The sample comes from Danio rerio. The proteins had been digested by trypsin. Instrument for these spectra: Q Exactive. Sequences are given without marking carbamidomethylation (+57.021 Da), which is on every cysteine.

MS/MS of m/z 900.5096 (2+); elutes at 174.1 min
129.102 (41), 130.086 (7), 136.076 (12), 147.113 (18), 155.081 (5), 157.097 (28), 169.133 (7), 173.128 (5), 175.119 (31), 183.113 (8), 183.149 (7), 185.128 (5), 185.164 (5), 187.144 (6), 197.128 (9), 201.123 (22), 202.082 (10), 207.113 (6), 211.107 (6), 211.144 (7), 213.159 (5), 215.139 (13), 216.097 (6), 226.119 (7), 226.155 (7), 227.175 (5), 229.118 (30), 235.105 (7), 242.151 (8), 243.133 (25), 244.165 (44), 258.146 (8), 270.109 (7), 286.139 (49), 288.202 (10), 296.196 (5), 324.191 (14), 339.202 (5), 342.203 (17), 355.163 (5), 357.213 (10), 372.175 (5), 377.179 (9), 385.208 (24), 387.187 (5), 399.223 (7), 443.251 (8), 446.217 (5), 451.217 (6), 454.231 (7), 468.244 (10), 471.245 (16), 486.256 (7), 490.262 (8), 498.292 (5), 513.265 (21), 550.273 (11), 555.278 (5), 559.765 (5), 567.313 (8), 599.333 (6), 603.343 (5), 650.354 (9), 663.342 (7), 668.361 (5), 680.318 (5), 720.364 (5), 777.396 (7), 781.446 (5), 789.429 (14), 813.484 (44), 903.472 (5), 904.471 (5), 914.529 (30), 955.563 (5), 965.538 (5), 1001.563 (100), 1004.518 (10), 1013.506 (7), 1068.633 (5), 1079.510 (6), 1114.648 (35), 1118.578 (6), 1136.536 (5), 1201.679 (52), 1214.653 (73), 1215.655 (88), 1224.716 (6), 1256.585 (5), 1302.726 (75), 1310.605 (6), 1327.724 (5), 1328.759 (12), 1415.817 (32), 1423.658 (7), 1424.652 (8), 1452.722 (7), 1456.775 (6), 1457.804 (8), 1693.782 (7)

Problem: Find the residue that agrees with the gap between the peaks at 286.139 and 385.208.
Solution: They sit 99.069 apart, and that matches valine (V) (residue mass 99.068).

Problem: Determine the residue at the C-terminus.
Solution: Residue: arginine (R).

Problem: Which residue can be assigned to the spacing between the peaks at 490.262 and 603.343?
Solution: It works out to 113.081, which fits leucine or isoleucine (L/I) (residue mass 113.084).

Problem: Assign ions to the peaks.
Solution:
mz,ion
175.119,y1 +R
377.179,y3 +SD
490.262,y4 +L
603.343,y5 +L
813.484,y7 +PL
914.529,y8 +T
1001.563,y9 +S
1114.648,y10 +I
1201.679,y11 +S
1302.726,y12 +T
1415.817,y13 +L
157.097,b2 +GV
286.139,b3 +E
385.208,b4 +V
498.292,b5 +L
599.333,b6 +T
668.361,b7-H2O
781.446,b8-H2O
129.102,a2
258.146,a3
357.213,a4
173.128,internal SI-CO
183.113,internal SI-H2O
183.149,internal PL-CO
185.164,internal VL-CO
187.144,internal LT-CO
197.128,internal LT-H2O
201.123,internal SI
211.144,internal PL
213.159,internal VL
215.139,internal LT
227.175,internal LL
399.223,internal ISTP
443.251,internal EVLT

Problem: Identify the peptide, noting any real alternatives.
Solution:
1. GVEVLTSISTPLLLSDR, probability 99%
Probably mixed in: EVIELPLTNPELFQR, charge 2, m/z 899.49; its peaks: b2 229.118, b3 342.203, b4 471.245, y6 789.429, y7 903.472, y8 1004.518, y10 1214.653, y12 1456.775